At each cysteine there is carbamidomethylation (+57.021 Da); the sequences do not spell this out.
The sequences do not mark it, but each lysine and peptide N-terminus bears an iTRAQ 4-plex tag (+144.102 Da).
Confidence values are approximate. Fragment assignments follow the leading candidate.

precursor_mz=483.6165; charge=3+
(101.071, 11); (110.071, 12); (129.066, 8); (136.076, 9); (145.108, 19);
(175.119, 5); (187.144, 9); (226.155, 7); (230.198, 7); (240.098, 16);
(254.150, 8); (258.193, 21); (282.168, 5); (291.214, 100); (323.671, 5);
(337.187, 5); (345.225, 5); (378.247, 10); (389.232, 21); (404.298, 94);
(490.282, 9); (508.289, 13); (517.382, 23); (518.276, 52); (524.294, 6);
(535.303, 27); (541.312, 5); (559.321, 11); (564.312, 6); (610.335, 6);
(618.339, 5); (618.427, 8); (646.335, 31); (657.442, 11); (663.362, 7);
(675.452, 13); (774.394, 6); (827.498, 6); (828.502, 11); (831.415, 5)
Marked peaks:
Imm-Q	101.071
cleaved tag	145.108
a1	230.198
b1	258.193
y1	291.214
b2	389.232
y2	404.298
a3	490.282
y3	517.382
b3	518.276
a4	618.339
y4	618.427
b4	646.335
y5-18	657.442
y5	675.452
b5	774.394
b6	831.415
Suggested sequence: LMEQQGTLLK
Confidence: high
Close rivals: none
Elemental formula: C58[13C]6H113N15[15N]2O18S; Calculated monoisotopic mass: 1447.8312 Da; Mass error: -2.4 ppm; Explained intensity: 68%

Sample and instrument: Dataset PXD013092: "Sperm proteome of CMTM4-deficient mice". Biological source: Mus musculus. Experimental condition: material: sperm; itraq mix: Cmtm4 knockout and wild type. The protein sample was treated with trypsin for digestion. Instrument of acquisition: Q Exactive.